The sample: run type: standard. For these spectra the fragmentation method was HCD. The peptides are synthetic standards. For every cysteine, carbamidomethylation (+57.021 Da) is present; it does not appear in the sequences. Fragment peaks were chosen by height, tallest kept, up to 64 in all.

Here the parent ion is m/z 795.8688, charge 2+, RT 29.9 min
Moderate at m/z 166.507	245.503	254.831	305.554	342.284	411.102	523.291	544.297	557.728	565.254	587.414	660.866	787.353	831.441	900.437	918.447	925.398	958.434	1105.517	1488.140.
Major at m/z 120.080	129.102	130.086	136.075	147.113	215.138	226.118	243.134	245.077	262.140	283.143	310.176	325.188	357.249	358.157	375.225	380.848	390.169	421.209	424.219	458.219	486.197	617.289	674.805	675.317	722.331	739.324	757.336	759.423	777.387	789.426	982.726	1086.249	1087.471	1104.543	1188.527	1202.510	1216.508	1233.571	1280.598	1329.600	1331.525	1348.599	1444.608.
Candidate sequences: {"LEDEWEREELDK": "very strong, 99%"}
Modified residues: none | Elemental formula: C68H103N17O27 | Calculated monoisotopic mass: 1589.7209 Da | Precursor mass error: +1.3 ppm | Observed mass: 1589.723 Da | Order not fixed by the main ion series: E6-R7
Matched peaks:
- y1-H2O+, 129.102
- y1-NH3+, 130.086
- y1+, 147.113
- a2+, 215.138
- b2+, 243.134
- ED internal, 245.077
- y2+, 262.140
- b3+, 358.157
- y3+, 375.225
- y9++, 617.289
- y10++, 674.805
- y11++, 739.324
- prec-NH3++, 787.353
- y7-H2O+, 900.437
- y7+, 918.447
- b7+, 958.434
- b8+, 1087.471
- y8+, 1104.543
- b9+, 1216.508
- y9+, 1233.571
- b10+, 1329.600
- y10+, 1348.599
- b11+, 1444.608